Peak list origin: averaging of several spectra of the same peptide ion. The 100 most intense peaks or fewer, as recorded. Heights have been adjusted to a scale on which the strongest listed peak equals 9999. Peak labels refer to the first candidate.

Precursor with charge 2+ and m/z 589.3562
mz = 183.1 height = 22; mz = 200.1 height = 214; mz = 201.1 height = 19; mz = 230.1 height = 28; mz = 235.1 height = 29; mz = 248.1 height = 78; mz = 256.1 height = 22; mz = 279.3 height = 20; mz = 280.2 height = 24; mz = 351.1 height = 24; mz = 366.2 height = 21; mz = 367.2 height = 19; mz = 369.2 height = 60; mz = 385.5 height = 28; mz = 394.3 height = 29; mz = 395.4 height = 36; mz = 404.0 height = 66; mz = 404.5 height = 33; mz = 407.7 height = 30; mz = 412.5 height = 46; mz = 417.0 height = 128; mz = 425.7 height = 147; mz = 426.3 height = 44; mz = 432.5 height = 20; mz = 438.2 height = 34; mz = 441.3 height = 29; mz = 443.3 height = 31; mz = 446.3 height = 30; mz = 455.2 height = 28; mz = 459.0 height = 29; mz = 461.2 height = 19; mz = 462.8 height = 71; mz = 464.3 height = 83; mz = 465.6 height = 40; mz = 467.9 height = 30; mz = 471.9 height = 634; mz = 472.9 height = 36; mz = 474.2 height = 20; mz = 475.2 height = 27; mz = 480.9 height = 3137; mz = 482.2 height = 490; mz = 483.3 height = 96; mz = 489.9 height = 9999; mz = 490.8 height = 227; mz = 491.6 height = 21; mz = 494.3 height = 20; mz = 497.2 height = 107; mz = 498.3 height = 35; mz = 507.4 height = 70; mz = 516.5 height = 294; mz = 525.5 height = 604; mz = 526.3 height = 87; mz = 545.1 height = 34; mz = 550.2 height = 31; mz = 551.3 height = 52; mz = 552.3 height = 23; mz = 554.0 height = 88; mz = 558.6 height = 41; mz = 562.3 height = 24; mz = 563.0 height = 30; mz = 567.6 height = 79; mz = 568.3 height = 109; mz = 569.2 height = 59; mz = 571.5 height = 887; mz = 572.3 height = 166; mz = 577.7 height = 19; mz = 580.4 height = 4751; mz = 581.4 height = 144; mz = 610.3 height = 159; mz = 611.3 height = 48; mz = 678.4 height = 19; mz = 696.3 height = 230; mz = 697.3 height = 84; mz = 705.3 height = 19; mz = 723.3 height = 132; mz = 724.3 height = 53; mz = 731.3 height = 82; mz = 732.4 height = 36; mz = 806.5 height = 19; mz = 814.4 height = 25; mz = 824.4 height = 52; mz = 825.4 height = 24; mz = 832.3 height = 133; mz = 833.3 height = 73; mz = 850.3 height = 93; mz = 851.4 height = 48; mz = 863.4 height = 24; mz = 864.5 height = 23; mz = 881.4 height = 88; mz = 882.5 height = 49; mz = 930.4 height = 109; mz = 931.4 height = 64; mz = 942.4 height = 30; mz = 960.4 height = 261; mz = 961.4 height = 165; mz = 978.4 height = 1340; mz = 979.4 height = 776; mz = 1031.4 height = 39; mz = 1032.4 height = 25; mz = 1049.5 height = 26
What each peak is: {"482.2": "y4", "978.4": "y9", "489.9": "y9^2+", "200.1": "b2", "696.3": "b7", "516.5": "b10^2+", "960.4": "y9-18", "480.9": "y9-18^2+", "580.4": "prec-18^2+", "483.3": "y4 M+1", "697.3": "b7 M+1", "961.4": "y9-18 M+1", "979.4": "y9 M+1"}
ID: AKPGTIKPHTK
Estimated confidence: high
Mods: none
Formula: C53H92N16O14
Intensity explained: 77%
Bond coverage: 3 of 10

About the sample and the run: The sample is from Escherichia coli. Fragmentation type: CID. MS2 resolution: low (0.5 m/z tolerance).